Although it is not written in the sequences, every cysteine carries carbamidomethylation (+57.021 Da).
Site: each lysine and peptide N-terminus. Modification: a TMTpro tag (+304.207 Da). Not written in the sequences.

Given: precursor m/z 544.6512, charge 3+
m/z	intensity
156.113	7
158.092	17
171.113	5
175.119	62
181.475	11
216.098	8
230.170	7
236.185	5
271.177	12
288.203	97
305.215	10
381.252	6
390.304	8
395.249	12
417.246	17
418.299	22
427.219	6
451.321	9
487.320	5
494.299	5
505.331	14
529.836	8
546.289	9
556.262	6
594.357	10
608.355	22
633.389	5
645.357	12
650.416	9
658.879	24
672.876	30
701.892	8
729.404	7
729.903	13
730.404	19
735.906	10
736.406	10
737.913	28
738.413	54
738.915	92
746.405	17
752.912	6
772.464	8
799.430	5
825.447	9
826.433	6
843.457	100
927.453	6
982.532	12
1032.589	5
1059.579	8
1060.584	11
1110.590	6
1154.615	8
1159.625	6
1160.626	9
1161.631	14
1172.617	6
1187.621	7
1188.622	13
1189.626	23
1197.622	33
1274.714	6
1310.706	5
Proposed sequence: LSQRPTVEELR
Reliability: very high
Could also be: none found
Chemical formula: C64[13C]7H123N19[15N]2O22 | Calculated mass: 1630.9327 Da | Intensity explained: 54% | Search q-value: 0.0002 | Residues whose order the peaks leave open: none
Peaks accounted for: y1 = 175.119; y2 = 288.203; y3 = 417.246; y4 = 546.289; y5 = 645.357; y6 = 746.405; y7 = 843.457; b1 = 418.299; b2 = 505.331; b3 = 633.389; b4++ = 395.249; b6++ = 494.299; b8++ = 608.355; b9++ = 672.876; y1-NH3 = 158.092; y2-NH3 = 271.177; y7-H2O = 825.447; y7-NH3 = 826.433; y8-NH3 = 982.532; y9-NH3 = 1110.590; y10-NH3 = 1197.622; b2-H2O = 487.320; b4-NH3 = 772.464; a1 = 390.304; SQ internal = 216.098; PTVE internal = 427.219; PTVEE internal = 556.262; cleaved tag = 305.215

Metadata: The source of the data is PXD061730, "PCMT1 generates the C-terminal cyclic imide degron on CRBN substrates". Species listed for the study: Homo sapiens and Mus musculus. Experimental condition: run type: fraction series; material: hippocampus; tmt channels: wild type and Crbn knockout mice (4 each); fraction: 4. Protease for the digest: trypsin. The fragmentation method was HCD, and the measurements were made on Orbitrap Eclipse.